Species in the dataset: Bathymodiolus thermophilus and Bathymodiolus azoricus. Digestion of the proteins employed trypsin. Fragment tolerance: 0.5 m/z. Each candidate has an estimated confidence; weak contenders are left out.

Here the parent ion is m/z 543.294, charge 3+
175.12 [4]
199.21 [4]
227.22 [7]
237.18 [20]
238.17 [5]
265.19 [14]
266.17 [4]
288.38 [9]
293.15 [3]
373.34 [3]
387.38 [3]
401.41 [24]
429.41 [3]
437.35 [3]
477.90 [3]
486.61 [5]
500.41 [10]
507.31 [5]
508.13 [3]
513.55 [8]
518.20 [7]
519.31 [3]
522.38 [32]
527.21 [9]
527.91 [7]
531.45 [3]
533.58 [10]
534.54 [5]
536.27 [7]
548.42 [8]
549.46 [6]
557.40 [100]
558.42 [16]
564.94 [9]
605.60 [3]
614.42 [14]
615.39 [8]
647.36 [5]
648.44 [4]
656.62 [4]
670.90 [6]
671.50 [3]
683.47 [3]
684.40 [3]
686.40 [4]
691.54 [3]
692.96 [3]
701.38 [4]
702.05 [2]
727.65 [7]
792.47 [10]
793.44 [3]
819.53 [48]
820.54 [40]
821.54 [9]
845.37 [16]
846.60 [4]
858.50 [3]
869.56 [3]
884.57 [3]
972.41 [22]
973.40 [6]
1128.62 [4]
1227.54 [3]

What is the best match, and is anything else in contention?
LLDSGEAGDNVGVLLR (prob. 0.99)

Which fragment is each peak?
175.12,y1
199.21,a2
227.22,b2
288.38,y2
401.41,y3
429.41,b4
500.41,y4
507.31,y10^2
527.21,b11-H2O^2
536.27,b11^2
557.40,y5
558.42,y5+i
564.94,b12^2
614.42,b13^2
656.62,y6
670.90,b14^2
686.40,b7
701.38,y14^2
858.50,b9
972.41,b10
973.40,b10+i
1128.62,b12
1227.54,b13